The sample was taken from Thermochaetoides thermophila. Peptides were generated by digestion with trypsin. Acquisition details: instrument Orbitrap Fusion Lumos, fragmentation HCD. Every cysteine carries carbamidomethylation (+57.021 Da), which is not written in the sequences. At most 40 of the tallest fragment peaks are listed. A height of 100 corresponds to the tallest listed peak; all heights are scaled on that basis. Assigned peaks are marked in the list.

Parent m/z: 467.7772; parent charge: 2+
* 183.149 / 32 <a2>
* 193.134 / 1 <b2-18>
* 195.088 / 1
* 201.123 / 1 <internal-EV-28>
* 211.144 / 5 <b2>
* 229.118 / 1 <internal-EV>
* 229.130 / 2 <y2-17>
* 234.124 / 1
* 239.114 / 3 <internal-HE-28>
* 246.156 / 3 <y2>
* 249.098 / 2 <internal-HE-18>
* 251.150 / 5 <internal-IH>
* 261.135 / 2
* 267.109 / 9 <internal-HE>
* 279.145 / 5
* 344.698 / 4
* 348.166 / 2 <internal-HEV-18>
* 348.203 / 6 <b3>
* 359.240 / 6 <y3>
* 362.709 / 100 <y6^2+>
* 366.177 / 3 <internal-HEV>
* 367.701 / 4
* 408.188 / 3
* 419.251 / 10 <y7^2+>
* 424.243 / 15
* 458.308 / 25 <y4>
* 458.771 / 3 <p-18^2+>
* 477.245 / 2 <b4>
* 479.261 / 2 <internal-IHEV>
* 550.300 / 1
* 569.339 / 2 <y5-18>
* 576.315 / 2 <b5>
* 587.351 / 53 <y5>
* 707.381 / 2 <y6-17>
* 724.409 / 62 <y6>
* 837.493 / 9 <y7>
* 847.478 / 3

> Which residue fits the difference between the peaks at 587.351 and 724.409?
The separation is 137.058, consistent with histidine (H) at residue mass 137.059.

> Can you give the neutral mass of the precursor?
The calculation (m/z − 1.00728) × 2 returns 933.540 Da.

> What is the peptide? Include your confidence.
PIHEVIAR
Match probability: 99%

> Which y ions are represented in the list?
y2, y3, y4, y5, y6 and y7.

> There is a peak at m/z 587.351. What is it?
m/z 587.351 is due to y5, that is, the last 5 residues (EVIAR), charge 1+.

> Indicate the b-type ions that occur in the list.
b2, b3, b4 and b5.